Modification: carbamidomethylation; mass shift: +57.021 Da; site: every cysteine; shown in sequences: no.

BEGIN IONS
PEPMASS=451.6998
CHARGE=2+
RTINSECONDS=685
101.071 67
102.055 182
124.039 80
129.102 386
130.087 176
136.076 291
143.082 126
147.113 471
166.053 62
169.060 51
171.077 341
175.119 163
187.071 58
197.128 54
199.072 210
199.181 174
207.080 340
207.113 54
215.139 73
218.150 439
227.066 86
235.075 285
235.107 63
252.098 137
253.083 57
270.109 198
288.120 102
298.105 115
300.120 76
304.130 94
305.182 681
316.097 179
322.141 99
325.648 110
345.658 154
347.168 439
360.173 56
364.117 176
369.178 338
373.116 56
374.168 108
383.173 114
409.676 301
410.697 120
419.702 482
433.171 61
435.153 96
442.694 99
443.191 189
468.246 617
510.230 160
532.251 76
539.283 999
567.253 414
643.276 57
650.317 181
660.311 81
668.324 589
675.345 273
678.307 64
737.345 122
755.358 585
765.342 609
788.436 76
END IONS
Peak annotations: 147.113 = y1 +K, 218.150 = y2 +A, 305.182 = y3 +S, 468.246 = y4 +Y, 539.283 = y5 +A, 668.324 = y6 +E, 755.358 = y7 +S, 235.075 = b2 +M[+15.9949]S, 364.117 = b3 +E, 435.153 = b4 +A, 129.102 = y1-H2O, 130.087 = y1-NH3, 650.317 = y6-H2O, 737.345 = y7-H2O, 369.178 = y7-H2O++, 171.077 = b2-CH4SO, 300.120 = b3-CH4SO, 207.080 = a2, 419.702 = precursor-CH4SO++, 442.694 = precursor-H2O++, 443.191 = precursor-NH3++, 207.113 = internal AY-CO, 235.107 = internal AY, 270.109 = internal SEA-H2O, 288.120 = internal SEA, 304.130 = internal AYS-H2O, 322.141 = internal AYS, 102.055 = imm. E, 136.076 = imm. Y
Rank 1: M[+15.9949]SEAYSAK
How sure: confident, 99%
Lower-ranked matches: n/a
PTMs: oxidation on M1 | Error: -0.1 ppm | Share of listed intensity explained: 64% | Bonds covered: 7 of 7 | Precursor neutral mass: 901.385 Da

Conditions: Sample source (organism): Homo sapiens. Digestion of the proteins employed trypsin. Fragmentation technique: HCD.